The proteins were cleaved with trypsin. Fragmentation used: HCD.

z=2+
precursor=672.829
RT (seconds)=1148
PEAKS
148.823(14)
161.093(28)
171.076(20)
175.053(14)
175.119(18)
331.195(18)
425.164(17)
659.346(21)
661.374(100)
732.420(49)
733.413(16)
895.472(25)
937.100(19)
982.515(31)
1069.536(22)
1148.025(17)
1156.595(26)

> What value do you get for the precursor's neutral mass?
From (m/z − 1.00728) × 2 we get 1343.643 Da.

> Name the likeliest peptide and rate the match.
TSSSSYAPNFKR
Reliability: 0.99
Not ruled out: none in contention

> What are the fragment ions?
661.374	y5
732.420	y6
982.515	y8
161.093	a2
1156.595	y10
895.472	y7
1069.536	y9
171.076	b2-H2O
175.119	y1
425.164	internal SSSY